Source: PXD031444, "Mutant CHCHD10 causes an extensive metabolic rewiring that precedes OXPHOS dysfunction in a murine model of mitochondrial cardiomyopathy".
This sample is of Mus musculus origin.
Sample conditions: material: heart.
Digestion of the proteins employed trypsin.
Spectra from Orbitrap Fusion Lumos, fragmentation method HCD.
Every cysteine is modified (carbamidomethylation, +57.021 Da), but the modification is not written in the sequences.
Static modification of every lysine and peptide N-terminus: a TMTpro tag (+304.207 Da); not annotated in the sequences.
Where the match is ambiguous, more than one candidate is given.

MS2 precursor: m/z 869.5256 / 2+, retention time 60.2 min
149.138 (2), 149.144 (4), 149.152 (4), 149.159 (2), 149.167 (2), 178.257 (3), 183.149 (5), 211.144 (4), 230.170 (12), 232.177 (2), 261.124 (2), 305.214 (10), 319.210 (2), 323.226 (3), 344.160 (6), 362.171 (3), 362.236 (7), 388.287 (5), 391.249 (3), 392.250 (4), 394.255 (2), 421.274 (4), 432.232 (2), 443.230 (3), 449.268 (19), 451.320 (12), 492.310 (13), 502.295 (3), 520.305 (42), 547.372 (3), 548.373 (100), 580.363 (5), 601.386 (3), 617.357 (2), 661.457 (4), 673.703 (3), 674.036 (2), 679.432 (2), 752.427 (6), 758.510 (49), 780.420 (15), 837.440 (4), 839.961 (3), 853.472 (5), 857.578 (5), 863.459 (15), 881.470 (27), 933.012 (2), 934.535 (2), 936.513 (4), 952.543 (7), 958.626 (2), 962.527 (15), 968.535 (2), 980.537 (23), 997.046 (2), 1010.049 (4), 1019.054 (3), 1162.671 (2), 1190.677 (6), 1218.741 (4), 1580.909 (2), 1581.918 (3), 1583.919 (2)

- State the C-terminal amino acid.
  K (lysine).

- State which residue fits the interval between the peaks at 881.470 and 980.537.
  Peak-to-peak difference 99.067; matches valine (V), residue mass 99.068.

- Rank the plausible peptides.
  * GSAPYTVPLPK, very strong

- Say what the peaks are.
  183.149 (PL-CO internal), 211.144 (PL internal), 261.124 (PY internal), 305.214 (intact tag), 344.160 (PYT-H2O internal), 362.171 (PYT internal), 362.236 (b1), 421.274 (a2), 449.268 (b2), 451.320 (y1), 492.310 (a3), 502.295 (b3-H2O), 520.305 (b3), 548.373 (y2), 617.357 (b4), 661.457 (y3), 752.427 (a5), 758.510 (y4), 780.420 (b5), 853.472 (a6), 857.578 (y5), 863.459 (b6-H2O), 881.470 (b6), 952.543 (a7), 958.626 (y6), 962.527 (b7-H2O), 980.537 (b7), 1190.677 (b9), 1218.741 (y8)

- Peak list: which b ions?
  b1, b2, b3, b4, b5, b6, b7 and b9.